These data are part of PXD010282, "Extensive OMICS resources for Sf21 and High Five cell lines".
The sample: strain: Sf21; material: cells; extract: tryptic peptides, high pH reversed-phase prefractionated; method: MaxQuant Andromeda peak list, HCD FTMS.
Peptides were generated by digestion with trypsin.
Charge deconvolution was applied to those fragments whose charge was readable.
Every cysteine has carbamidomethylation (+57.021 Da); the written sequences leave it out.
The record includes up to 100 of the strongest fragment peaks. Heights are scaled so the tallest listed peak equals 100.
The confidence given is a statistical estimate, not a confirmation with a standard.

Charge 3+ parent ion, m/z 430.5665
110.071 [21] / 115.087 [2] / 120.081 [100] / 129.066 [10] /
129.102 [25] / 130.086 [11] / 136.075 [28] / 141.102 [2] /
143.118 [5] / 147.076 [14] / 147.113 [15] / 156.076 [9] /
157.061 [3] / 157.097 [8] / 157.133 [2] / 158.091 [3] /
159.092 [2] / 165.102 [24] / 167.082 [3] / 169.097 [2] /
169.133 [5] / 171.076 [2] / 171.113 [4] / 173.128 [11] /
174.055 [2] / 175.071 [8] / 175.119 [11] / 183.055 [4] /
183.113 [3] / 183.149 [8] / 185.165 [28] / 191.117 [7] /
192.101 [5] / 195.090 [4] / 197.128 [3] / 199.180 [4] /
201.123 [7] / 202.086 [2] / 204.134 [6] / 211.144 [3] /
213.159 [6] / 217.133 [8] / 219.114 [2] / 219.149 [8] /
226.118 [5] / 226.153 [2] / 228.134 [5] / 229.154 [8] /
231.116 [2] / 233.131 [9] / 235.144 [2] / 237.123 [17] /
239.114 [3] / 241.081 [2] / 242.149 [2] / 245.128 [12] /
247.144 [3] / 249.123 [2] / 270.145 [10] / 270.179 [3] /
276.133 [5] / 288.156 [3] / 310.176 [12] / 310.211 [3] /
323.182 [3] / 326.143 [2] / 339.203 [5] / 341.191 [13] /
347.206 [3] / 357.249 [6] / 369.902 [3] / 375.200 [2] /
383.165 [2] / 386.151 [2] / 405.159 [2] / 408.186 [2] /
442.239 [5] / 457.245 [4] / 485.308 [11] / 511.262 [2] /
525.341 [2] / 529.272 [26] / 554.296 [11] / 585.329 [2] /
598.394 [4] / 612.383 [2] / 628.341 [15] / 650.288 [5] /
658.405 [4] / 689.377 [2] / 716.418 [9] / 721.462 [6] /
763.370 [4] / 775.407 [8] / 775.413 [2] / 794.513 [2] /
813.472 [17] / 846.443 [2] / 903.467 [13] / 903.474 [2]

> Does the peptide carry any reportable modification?
Negative.

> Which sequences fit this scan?
SSLVGAFVSTHGK - firm, 99%

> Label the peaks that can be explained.
120.08 F immonium, 529.27 y5, 129.10 y1-H2O, 110.07 H immonium, 147.11 y1, 628.34 y6, 147.08 a2, 903.47 y9, 341.19 y3, 130.09 y1-NH3, 270.15 b3-H2O, 175.07 b2, 204.13 y2, 276.13 int GAF, 442.24 y4, 228.13 int VGA, 270.18 int LVG, 157.06 b2-H2O, 288.16 b3, 323.18 y3-H2O, 326.14 int STH, 775.41 y7, 846.44 y8, 383.17 int STHG, 511.26 y5-H2O, 375.20 int VGAF

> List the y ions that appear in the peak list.
y1, y2, y3, y4, y5, y6, y7, y8 and y9.